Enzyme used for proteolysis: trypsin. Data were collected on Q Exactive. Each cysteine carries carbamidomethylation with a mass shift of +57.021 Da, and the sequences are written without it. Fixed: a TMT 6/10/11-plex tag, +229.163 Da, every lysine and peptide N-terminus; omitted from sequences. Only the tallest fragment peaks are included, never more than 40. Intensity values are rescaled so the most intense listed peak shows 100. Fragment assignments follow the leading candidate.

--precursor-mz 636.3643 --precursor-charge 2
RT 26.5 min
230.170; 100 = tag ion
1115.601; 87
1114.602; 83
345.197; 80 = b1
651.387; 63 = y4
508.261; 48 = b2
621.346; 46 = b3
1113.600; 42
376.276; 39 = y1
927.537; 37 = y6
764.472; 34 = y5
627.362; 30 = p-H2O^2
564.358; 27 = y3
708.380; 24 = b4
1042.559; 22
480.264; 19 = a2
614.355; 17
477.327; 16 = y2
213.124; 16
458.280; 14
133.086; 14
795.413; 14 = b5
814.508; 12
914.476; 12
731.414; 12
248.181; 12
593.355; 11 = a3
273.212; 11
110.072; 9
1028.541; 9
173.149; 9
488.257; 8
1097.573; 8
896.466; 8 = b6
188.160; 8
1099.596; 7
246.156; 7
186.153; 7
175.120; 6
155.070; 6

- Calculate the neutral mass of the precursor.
  Mass (neutral) 1270.714 Da, computed as (m/z − 1.00728) × 2.

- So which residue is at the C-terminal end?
  Lysine, i.e. K.

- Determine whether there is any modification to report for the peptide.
  No.

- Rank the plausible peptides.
  #1 DYLSSTK | almost certain

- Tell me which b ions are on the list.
  b1, b2, b3, b4, b5 and b6.

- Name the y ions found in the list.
  y1, y2, y3, y4, y5 and y6.

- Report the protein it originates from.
  Reticulon-3 (Rtn3, Q9ES97), residues 403 to 409.

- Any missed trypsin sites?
  No missed cleavages.